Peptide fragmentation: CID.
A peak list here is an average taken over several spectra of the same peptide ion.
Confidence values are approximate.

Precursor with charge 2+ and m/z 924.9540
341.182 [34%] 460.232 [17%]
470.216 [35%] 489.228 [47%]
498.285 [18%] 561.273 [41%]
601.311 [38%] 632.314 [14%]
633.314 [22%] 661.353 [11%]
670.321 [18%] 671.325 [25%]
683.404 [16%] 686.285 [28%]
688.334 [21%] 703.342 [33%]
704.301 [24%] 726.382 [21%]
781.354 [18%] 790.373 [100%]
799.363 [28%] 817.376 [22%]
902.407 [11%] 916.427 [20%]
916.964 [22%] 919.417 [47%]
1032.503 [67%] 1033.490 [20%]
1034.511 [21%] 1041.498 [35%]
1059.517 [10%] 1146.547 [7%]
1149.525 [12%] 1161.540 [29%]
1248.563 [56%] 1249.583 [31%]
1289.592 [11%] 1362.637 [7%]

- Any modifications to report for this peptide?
  Yes, this peptide has oxidation on M14.

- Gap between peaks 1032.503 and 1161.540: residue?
  A residue mass of 129.043, that of glutamate (E), matches the observed gap of 129.037.

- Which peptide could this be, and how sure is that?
  * LSSAEISELESAAM[Oxidation]AAPR - confident, 99%

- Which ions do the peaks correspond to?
  790.373 (y8), 1032.503 (y10), 1248.563 (y12), 919.417 (y9), 561.273 (y5), 601.311 (b6), 1041.498 (b10-H2O), 470.216 (b5-H2O), 341.182 (b4-H2O), 703.342 (y7), 1249.583 (y12+i), 1161.540 (y11), 799.363 (b8-H2O), 817.376 (b8), 1034.511 (y10+2i), 726.382 (y8-CH4SO), 688.334 (b7), 1033.490 (y10+i), 916.427 (prec-NH3²⁺), 781.354 (y15²⁺), 670.321 (b7-H2O), 632.314 (y6), 902.407 (y9-NH3), 1059.517 (b10), 1146.547 (b11)

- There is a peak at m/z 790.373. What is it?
  The peak at m/z 790.373 is y8: the last 8 residues (SAAMAAPR), charge 1+.

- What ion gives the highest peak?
  The signal at m/z 790.373 is annotated y8: the last 8 residues (SAAMAAPR), charge 1+.

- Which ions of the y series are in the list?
  y5, y6, y7, y8, y9, y10, y11, y12 and y15.

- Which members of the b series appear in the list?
  b6, b7, b8, b10 and b11.